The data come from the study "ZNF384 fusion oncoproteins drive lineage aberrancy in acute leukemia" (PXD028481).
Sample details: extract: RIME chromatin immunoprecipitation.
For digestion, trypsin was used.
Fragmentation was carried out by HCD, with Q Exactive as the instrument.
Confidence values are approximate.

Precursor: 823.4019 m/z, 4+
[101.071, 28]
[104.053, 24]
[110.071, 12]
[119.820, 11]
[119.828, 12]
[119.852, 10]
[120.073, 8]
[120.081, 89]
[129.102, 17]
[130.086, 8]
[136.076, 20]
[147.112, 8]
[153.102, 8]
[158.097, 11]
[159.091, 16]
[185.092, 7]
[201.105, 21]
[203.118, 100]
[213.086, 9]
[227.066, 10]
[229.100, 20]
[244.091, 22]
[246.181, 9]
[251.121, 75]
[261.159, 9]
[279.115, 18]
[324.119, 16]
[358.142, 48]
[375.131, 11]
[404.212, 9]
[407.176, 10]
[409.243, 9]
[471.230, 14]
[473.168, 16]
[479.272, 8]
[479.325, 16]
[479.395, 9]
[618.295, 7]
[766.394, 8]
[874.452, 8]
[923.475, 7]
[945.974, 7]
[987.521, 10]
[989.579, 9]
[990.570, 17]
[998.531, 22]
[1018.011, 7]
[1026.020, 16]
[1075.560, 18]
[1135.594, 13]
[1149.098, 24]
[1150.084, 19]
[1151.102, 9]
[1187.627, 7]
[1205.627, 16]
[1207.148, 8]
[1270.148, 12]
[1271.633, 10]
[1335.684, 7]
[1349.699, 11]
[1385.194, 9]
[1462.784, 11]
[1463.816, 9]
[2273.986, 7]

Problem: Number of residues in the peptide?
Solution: Residues: 27.

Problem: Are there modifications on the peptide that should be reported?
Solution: Yes, the following: oxidation on M6.

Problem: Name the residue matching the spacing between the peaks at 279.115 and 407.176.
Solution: The spacing comes out at 128.061. That corresponds to glutamine (Q), residue mass 128.059.

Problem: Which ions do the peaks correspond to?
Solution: 147.11: y1 +K; 246.18: y2 +V; 409.24: y3 +Y; 998.53: y8; 1135.59: y9 +H; 1349.70: y11 +TL; 1462.78: y12 +L; 1026.02: y17^2; 1075.56: y18^2 +V; 1149.10: y19^2 +F; 766.39: y19^3; 1385.19: y23^2; 279.12: b2 +FM; 407.18: b3 +Q; 129.10: y1-18; 130.09: y1-17; 251.12: a2; 375.13: internal MQD; 101.07: immonium Q; 104.05: immonium M; 110.07: immonium H; 120.08: immonium F; 136.08: immonium Y

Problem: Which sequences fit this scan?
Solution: FMQDPM[Oxidation]EVFVDDETKLTLHGLQQYYVK (prob. 0.99)